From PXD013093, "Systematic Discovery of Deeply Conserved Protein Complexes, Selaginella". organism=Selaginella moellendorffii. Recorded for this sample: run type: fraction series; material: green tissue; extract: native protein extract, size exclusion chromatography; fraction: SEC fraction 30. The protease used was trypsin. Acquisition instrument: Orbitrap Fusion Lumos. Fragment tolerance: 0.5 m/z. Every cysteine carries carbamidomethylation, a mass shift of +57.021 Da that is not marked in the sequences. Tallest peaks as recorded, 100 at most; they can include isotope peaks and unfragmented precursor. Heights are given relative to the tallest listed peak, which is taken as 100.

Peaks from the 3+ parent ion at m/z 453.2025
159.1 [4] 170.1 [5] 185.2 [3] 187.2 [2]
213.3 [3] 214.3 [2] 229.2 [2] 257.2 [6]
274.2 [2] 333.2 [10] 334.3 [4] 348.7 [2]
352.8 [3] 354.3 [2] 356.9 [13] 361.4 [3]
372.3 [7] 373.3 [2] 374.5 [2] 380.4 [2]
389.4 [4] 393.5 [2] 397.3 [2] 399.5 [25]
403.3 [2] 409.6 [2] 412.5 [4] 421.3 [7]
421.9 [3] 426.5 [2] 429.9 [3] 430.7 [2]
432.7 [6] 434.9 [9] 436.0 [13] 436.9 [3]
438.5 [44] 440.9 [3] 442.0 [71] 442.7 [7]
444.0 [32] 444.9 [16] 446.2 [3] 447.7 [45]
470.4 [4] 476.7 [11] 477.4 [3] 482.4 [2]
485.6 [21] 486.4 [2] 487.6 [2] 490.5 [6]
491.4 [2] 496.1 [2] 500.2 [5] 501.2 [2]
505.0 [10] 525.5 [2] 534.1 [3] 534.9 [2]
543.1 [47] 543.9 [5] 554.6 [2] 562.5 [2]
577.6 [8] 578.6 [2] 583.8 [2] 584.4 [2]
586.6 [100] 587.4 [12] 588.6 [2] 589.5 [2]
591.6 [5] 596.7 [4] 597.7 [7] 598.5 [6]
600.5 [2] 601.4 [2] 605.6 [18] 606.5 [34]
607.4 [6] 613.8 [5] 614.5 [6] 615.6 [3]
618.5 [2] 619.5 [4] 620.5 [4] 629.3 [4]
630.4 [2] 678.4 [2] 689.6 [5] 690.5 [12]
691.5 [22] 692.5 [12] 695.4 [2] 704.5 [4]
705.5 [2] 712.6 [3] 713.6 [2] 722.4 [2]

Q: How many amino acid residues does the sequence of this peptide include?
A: 10 amino acid residues.

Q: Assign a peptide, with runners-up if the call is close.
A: WSDQENQHWK 99%

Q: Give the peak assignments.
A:
333.2 y2
356.9 y5++
485.6 y7++
543.1 y8++
586.6 y9++
274.2 b2
606.5 b9++
476.7 y7-NH3++ or y7-H2O++

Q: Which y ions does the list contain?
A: y2, y5, y7, y8 and y9.

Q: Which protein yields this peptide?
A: Ricin B lectin domain-containing protein (SELMODRAFT_270761, D8RDR6), residues 319 to 328; number of other genes with the same peptide: 1.